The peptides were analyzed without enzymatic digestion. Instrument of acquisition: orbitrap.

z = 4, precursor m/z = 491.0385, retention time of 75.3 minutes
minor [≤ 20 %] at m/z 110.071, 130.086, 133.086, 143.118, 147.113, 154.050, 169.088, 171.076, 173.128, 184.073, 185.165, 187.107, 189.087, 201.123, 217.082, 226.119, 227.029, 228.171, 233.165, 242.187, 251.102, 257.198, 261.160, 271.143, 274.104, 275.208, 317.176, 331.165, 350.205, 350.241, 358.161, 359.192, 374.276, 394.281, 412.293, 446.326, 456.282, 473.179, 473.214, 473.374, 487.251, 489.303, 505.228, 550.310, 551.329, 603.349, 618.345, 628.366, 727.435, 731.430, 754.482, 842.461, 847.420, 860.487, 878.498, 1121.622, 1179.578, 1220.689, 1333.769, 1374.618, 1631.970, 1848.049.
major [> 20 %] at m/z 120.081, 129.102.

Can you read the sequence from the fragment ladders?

The neutral mass of the precursor (m/z 491.0385, 4+) is 1960.125 Da.

y series, C-terminal end first, starting from the mass of water plus a proton (19.018):
y1 147.113: +128.095 = K
y2 275.208: +128.095 = K
y3 374.276: +99.068 = V
y4 489.303: +115.027 = D
y5 618.345: +129.042 = E
y6 731.430: +113.085 = L/I
y7 878.498: +147.068 = F
y9 1121.622: +243.124 = possibly D + K, or R + S (order not shown)
y10 1220.689: +99.067 = V
y11 1333.769: +113.080 = L/I
y? 1631.970: +298.201 = a gap (residues unknown)
y? 1848.049: +216.079 = possibly C + L/I, or D + T, or E + S (order not shown)
From the last y ion up to MH+: 113.08 = L/I

Series: b; read from: N-terminus; start: a proton (1.007):
b2 201.123: +200.116 = possibly L/I + S, or T + V (order not shown)
b? 628.366: +427.243 = a gap (residues unknown)

Joining the ladders at b 201.123 and y 1848.049: 87.03 = S
Joining the ladders at b 201.123 and y 1631.970: 129.05 = E

From these steps alone: LSE[298.201]LV[243.124]FLEDVKK. L = Leu or Ile.

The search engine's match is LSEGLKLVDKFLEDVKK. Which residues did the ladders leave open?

Gap 298.201 -> GLK (298.200)
Gap 243.124 -> DK (243.122)
The peptide's calculated mass is 1960.124 Da.

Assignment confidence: almost certain, 99%
Fragment ions: 129.102: y1-18 | 120.081: immonium F | 731.430: y6 | 878.498: y7 | 147.113: y1 | 274.104: SEG internal | 130.086: y1-17 | 618.345: y5 | 275.208: y2 | 173.128: a2 | 1333.769: y11 | 1220.689: y10 | 489.303: y4 | 374.276: y3 | 1848.049: y16 | 358.161: LED internal | 1121.622: y9 | 628.366: b6 | 412.293: GLKL internal | 860.487: y7-18 | 201.123: b2 | 1631.970: y14 | 505.228: FLED internal | 456.282: KLVD internal | 257.198: y2-18